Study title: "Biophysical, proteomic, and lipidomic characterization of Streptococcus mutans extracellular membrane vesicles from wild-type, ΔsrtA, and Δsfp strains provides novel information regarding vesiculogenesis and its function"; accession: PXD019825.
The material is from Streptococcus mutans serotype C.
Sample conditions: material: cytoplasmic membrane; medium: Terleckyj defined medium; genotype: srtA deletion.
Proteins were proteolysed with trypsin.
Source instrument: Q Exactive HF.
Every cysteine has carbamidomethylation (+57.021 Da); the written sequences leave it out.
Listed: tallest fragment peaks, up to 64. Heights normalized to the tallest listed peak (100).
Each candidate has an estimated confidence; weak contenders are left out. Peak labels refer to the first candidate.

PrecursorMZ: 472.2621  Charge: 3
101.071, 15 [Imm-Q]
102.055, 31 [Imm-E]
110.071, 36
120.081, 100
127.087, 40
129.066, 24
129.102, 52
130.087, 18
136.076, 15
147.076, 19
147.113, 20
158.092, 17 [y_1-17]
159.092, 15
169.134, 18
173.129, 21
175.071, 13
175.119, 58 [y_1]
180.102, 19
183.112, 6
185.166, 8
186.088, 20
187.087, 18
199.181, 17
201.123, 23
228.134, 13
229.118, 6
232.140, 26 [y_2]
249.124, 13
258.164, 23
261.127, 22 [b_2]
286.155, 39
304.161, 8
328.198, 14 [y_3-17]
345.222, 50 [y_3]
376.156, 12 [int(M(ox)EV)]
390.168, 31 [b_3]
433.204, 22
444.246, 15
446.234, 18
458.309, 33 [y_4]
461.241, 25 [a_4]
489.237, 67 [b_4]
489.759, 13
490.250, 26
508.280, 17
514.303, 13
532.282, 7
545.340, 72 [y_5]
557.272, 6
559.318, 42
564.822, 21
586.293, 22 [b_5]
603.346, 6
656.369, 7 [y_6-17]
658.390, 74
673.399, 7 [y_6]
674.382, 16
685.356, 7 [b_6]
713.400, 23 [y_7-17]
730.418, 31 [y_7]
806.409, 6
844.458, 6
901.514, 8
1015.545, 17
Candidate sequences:
- IM(ox)EVPVGQSLIGR (prob. 99%)
Mods: oxidation on M2 | Chemical formula: C61H107N17O19S | Calculated monoisotopic mass: 1413.7650 Da | Intensity explained: 38% | Bond coverage: 11 of 12 | Protein: ATP synthase subunit alpha (atpA, P95787) | Location: 94-106 | Protein's organism: Streptococcus mutans | Measured neutral mass: 1413.764 Da | Stretches of unproven order: I1-M2